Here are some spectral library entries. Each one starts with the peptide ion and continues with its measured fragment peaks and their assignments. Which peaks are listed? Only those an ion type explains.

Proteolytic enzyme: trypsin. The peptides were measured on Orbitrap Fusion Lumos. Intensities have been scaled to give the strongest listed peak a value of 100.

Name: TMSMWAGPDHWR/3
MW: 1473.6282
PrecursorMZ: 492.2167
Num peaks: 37
104.053 10 Imm-M
110.071 5 Imm-H
159.091 77 Imm-W
175.119 15 y1
191.085 17 int MS-CO
201.068 2 int MS-H2O
205.100 51 a2
219.079 9 int MS
226.118 2 int AGP
230.131 5 int WA-CO
233.095 10 b2
249.632 3 y3(2+)
258.123 5 int WA
290.132 10 int MW-CO
302.117 4 b3-H2O
318.126 4 int MW
320.128 6 b3
344.170 2 y2-NH3
346.668 2 y5-H2O(2+)
350.147 2 int PDH
361.198 12 y2
405.159 11 int SMW
476.196 2 int SMWA
481.228 5 y3-NH3
498.256 46 y3
596.263 3 y4-NH3
613.284 8 y4
693.308 2 y5-NH3
710.336 40 y5
749.350 2 y6-H2O
750.337 7 y6-NH3
767.356 100 y6
820.387 1 y7-H2O
821.366 6 y7-NH3
838.394 82 y7
1007.445 31 y8-NH3
1024.466 6 y8
Chance of being right: 0.99

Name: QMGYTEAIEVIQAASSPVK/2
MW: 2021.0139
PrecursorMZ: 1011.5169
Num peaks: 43
129.102 8 y1-H2O
130.085 7 y1-NH3
136.075 75 Imm-Y
147.113 15 y1
169.133 11 int PV-CO
197.128 11 int PV
200.102 8 int QA
231.097 18 int TE
232.111 24 a2
242.095 15 b2-H2O
242.151 8 int IQ
243.080 19 b2-NH3
243.133 10 int IE
246.181 8 y2
260.107 27 b2
284.126 8 int TEA-H2O
299.118 15 b3-H2O
300.101 11 b3-NH3
302.134 21 int TEA
317.128 31 b3
341.219 7 int VIQ
342.202 8 int IEV
343.233 71 y3
413.241 9 y4-NH3
430.265 36 y4
462.179 9 b4-H2O
517.301 38 y5
564.209 40 b5-NH3
588.334 44 y6
659.372 42 y7
692.266 12 b6-H2O
693.259 14 b6-NH3
763.305 11 b7-H2O
769.419 7 y8-H2O
770.399 14 y8-NH3
787.428 49 y8
900.513 70 y9
999.580 48 y10
1005.439 10 b9-H2O
1128.625 100 y11
1241.703 52 y12
1312.757 32 y13
1542.827 37 y15
Chance of being right: 0.99

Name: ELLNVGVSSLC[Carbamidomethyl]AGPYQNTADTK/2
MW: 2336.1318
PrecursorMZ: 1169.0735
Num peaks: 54
129.102 8 y1-H2O
133.043 5 Imm-C(cam)
147.112 7 y1
186.124 14 int NV-CO
200.139 4 int LN-CO
214.118 27 int NV
215.139 42 a2
225.123 11 b2-H2O
227.175 5 int LL
228.134 49 int LN
230.150 4 y2-H2O
243.133 50 b2
248.160 33 y2
271.140 14 int NVG
327.202 9 int LNV
338.207 32 b3-H2O
341.218 10 int LLN
356.217 14 b3
363.187 16 y3
370.210 6 int NVGV
389.181 17 int PYQ
434.225 15 y4
440.285 5 int LLNV
446.204 11 int GPYQ
452.244 34 b4-H2O
470.258 25 b4
535.273 24 y5
551.315 39 b5-H2O
569.329 19 b5
608.339 9 b6-H2O
609.326 16 b6-NH3
626.353 9 b6
631.298 5 y6-H2O
632.278 8 y6-NH3
649.315 40 y6
707.410 5 b7-H2O
708.398 12 b7-NH3
725.409 4 b7
759.369 6 y7-H2O
760.343 21 y7-NH3
777.376 18 y7
940.433 5 y8
1020.467 9 y9-NH3
1037.482 59 y9
1077.497 10 y10-NH3
1094.505 100 y10
1165.547 46 y11
1308.569 13 y12-NH3
1325.576 49 y12
1438.663 19 y13
1525.685 21 y14
1595.686 5 y15-NH3
1612.715 49 y15
1768.821 9 y17
Chance of being right: 0.99